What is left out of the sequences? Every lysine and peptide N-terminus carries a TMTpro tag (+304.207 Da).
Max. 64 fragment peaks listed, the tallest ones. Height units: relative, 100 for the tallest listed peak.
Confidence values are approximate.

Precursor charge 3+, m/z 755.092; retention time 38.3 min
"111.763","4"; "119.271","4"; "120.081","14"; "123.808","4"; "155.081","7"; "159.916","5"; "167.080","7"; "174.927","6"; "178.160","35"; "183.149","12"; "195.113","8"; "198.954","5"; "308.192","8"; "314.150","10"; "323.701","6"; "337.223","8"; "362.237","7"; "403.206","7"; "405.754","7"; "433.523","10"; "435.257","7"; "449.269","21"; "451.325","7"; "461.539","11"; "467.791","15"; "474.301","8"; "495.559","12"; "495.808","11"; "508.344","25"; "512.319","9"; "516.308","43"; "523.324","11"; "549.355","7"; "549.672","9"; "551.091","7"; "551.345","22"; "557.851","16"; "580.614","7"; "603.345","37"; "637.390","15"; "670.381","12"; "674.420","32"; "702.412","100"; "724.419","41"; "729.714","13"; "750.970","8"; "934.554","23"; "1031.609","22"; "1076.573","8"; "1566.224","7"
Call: GSPGVPSFAAGPPISEGK (prob. 99%)
Formula: C90[13C]14H165N21[15N]4O30; Calculated monoisotopic mass: 2262.2505 Da; Matched intensity: 55%; Backbone bonds with an ion: 10 of 17; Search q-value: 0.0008; Protein match: Corneodesmosin (CDSN, Q15517); Taxon: Homo sapiens
Matched peaks: {"120.081": "Imm-F", "155.081": "int. PG", "195.113": "int. PP", "362.237": "b1", "449.269": "b2", "451.325": "y1", "508.344": "y2", "516.308": "y7++", "603.345": "b4", "637.390": "y3", "674.420": "a5", "702.412": "b5", "724.419": "y4", "934.554": "y6", "1031.609": "y7"}

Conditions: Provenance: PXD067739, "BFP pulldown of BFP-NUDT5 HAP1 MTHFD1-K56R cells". Sample from Homo sapiens. Sample details: strain: HAP1; material: cells; genotype: MTHFD1 K56R; extract: BFP pulldown. The proteins were cleaved with trypsin. The fragmentation method was HCD, and the measurements were made on Orbitrap Fusion Lumos.